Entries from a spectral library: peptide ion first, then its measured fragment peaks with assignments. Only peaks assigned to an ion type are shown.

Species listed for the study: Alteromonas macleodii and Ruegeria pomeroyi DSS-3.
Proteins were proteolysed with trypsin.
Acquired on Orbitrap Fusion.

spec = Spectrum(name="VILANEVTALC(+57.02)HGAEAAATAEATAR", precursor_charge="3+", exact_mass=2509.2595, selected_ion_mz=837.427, peak_list={175.119: (9, "y1"), 185.129: (10, "LA internal"), 185.165: (100, "a2"), 213.160: (94, "b2"), 244.093: (15, "NE internal"), 298.099: (7, "C(+57.02)H internal"), 299.172: (9, "LAN internal"), 315.129: (9, "ANE internal"), 326.243: (30, "b3"), 343.161: (10, "NEV internal"), 397.281: (8, "b4"), 418.241: (18, "y4"), 428.214: (10, "LANE internal"), 547.283: (11, "y5"), 618.321: (12, "y6"), 663.822: (14, "y14++"), 719.367: (21, "y7"), 743.840: (12, "y15++"), 790.404: (21, "y8"), 800.380: (10, "y16++"), 861.442: (16, "y9"), 886.424: (29, "y18++"), 886.923: (35, "y18++ 13C"), 932.480: (20, "y10"), 935.956: (20, "y19++"), 1000.477: (10, "y20++"), 1000.979: (14, "y20++ 13C"), 1057.501: (21, "y21++"), 1061.521: (19, "y11"), 1093.020: (28, "y22++"), 1132.558: (14, "y12"), 1149.559: (30, "y23++"), 1189.581: (50, "y13"), 1326.637: (30, "y14"), 1486.668: (24, "y15"), 1487.672: (24, "y15 13C"), 1599.756: (10, "y16"), 1771.847: (8, "y18")})
Estimated confidence: very strong

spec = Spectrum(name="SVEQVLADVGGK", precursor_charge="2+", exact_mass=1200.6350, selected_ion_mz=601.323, peak_list={157.133: (6, "LA-CO internal"), 159.113: (100, "a2"), 185.128: (7, "LA internal"), 187.107: (47, "b2"), 200.139: (4, "QV-CO internal"), 204.134: (10, "y2"), 213.159: (4, "VL internal"), 228.134: (4, "QV internal"), 240.097: (36, "EQ-H2O internal"), 258.108: (27, "EQ internal"), 261.155: (39, "y3"), 298.139: (4, "b3-H2O"), 300.154: (11, "LAD internal"), 316.149: (12, "b3"), 339.166: (19, "VEQ-H2O internal"), 357.176: (10, "VEQ internal"), 360.223: (44, "y4"), 399.224: (7, "VLAD internal"), 434.747: (6, "y9-H2O++"), 444.208: (9, "b4"), 475.251: (26, "y5"), 543.278: (5, "b5"), 546.287: (48, "y6"), 659.371: (70, "y7"), 758.439: (41, "y8"), 868.487: (4, "y9-H2O"), 869.472: (13, "y9-NH3"), 886.496: (12, "y9"), 997.532: (6, "y10-H2O"), 1015.544: (25, "y10")})
Estimated confidence: very strong

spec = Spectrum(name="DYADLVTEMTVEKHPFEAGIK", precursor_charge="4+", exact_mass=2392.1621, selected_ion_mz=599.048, peak_list={173.128: (5, "VT-CO internal"), 183.113: (3, "VT-H2O internal"), 187.071: (8, "AD internal"), 201.123: (18, "VT internal"), 203.103: (5, "TE-CO internal"), 229.118: (12, "DL internal"), 231.097: (10, "TE internal"), 251.102: (100, "a2"), 261.088: (5, "b2-H2O"), 279.099: (35, "b2"), 300.155: (17, "ADL internal"), 317.217: (4, "y3"), 350.134: (5, "b3"), 388.255: (7, "y4"), 465.161: (3, "b4"), 678.370: (9, "y12++"), 743.888: (9, "y13++"), 761.419: (24, "y7"), 808.414: (6, "y14++"), 858.934: (22, "y15++"), 880.467: (4, "y8-H2O"), 898.478: (11, "y8"), 908.471: (9, "y16++"), 1026.575: (5, "y9"), 1155.619: (6, "y10")})
Estimated confidence: very strong

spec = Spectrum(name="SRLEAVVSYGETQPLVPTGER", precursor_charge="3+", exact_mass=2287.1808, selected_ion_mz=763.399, peak_list={175.119: (9, "y1"), 183.149: (10, "PL-CO internal"), 187.071: (6, "GE internal"), 211.144: (17, "PL internal"), 226.118: (12, "QP internal"), 230.113: (10, "TQ internal"), 310.212: (5, "PLV internal"), 434.747: (7, "y8++"), 542.257: (6, "y5-NH3"), 557.305: (6, "b5"), 559.282: (63, "y5"), 656.371: (16, "b6"), 658.351: (15, "y6"), 727.448: (5, "a7"), 755.441: (23, "b7"), 771.434: (7, "y7"), 824.462: (10, "b8-H2O"), 842.471: (14, "b8"), 868.487: (100, "y8"), 977.542: (6, "a9"), 979.519: (6, "y9-NH3"), 996.545: (6, "y9"), 1005.537: (10, "b9"), 1062.556: (10, "b10"), 1191.598: (16, "b11"), 1420.702: (13, "b13")})
Estimated confidence: very strong

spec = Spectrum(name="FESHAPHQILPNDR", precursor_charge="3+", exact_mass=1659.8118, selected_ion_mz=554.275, peak_list={175.119: (46, "y1"), 225.098: (27, "SH internal"), 235.119: (55, "PH internal"), 249.123: (44, "a2"), 251.124: (10, "y4++"), 277.118: (21, "b2"), 296.134: (19, "SHA internal"), 403.680: (12, "b7++"), 467.711: (47, "b8++"), 484.214: (18, "y4-NH3"), 496.768: (16, "y8++"), 501.241: (100, "y4"), 572.242: (14, "b5"), 614.325: (51, "y5"), 692.856: (11, "y12++"), 727.407: (44, "y6"), 806.356: (20, "b7"), 838.444: (10, "y7-NH3"), 855.466: (23, "y7"), 1089.578: (33, "y9")})
Estimated confidence: very strong